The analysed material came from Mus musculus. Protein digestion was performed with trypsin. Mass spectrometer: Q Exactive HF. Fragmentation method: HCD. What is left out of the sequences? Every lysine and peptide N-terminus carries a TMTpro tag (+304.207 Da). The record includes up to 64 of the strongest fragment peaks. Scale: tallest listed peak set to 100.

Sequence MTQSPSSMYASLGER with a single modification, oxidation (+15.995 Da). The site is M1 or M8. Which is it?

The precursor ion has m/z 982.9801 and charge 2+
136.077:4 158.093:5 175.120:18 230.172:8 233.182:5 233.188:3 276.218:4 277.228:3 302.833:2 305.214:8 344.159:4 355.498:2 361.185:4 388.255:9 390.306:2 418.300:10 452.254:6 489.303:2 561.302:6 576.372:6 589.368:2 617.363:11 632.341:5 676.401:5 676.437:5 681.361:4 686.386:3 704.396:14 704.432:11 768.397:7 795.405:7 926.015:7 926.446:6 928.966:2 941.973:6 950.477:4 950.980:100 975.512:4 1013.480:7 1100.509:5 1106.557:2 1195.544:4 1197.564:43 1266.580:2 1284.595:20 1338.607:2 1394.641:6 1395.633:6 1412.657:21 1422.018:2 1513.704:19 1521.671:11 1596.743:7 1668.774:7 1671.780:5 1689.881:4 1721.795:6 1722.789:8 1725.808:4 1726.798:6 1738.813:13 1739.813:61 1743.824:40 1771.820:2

The assignment to M1 agrees with y11 at 1197.564, y12 at 1284.595 and y13 at 1412.657, while the assignment to M8 does not. The modification is located at M1, i.e. M[Oxidation]TQSPSSMYASLGER.

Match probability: 0.99
Marked peaks:
175.120	y1
361.185	y3
561.302	y5
632.341	y6
795.405	y7
926.446	y8
1013.480	y9
1100.509	y10
1197.564	y11
1284.595	y12
1412.657	y13
1513.704	y14
452.254	b1
681.361	b3
768.397	b4
158.093	y1-NH3
344.159	y3-NH3
1266.580	y12-H2O
1394.641	y13-H2O
1395.633	y13-NH3
489.303	b2-CH4SO
617.363	b3-CH4SO
704.396	b4-CH4SO
975.512	b7-CH4SO
1106.557	b8-CH4SO
950.980	parent-CH4SO^2+
136.077	imm. Y
305.214	tag ion